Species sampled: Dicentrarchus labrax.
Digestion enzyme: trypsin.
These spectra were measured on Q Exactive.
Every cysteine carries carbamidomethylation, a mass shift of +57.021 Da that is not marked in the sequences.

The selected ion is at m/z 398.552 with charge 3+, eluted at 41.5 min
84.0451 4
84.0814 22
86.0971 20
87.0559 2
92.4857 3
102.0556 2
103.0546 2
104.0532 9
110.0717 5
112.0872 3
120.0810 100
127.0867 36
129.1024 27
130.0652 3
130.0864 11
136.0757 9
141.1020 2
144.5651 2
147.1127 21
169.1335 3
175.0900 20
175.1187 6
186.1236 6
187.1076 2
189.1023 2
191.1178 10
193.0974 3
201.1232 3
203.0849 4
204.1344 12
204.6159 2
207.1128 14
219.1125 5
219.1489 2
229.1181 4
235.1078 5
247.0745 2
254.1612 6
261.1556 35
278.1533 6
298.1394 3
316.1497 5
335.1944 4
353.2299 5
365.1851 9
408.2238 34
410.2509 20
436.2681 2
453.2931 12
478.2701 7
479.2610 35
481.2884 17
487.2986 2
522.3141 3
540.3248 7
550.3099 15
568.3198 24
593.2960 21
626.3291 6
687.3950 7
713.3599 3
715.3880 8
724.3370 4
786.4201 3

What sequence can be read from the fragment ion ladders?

The precursor at m/z 398.552 with charge 3+ has a neutral mass of 1192.634 Da.

y-ion ladder, read starting at the C-terminus, from H2O plus a proton (19.018):
y1 147.1127: +128.0949 = K
y2 204.1344: +57.0217 = G
y3 261.1556: +57.0212 = G
y4 408.2238: +147.0682 = F
y5 479.2610: +71.0372 = A
y6 626.3291: +147.0681 = F
y7 713.3599: +87.0308 = S
Last y -> MH+ (whole peptide): 480.28 = an unassigned stretch

b series, read from the N-terminus, starting from a proton (1.007):
b2 254.1612: +253.1539 = a mass that would fit P + R
b3 353.2299: +99.0687 = V
b4 410.2509: +57.0210 = G
b5 481.2884: +71.0375 = A
b6 568.3198: +87.0314 = S
b7 715.3880: +147.0682 = F
b8 786.4201: +71.0321 = A

What the steps support is [gap 253.1539]VGASFAFGGK; they leave the rest open.

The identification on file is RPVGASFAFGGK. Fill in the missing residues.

253.1539: RP, 253.154 by calculation
Total: 1192.635 Da calculated, 1192.634 Da from the precursor.

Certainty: 99%
Ion assignments: immonium F 120.0810, y5 479.2610, y3 261.1556, y4 408.2238, y1-18 129.1024, b6 568.3198, immonium K-17 84.0814, y1 147.1127, b4 410.2509, b5 481.2884, b6-18 550.3099, SF-28 internal 207.1128, y2 204.1344, a5 453.2931, y1-17 130.0864, FA-28 internal 191.1178, b7 715.3880, a6 540.3248, a7 687.3950, b2 254.1612, y6 626.3291, y2-18 186.1236, b3 353.2299, SF internal 235.1078, FA internal 219.1125, y7 713.3599, b8 786.4201, immonium R-17 112.0872, y4^2 204.6159, y2-17 187.1076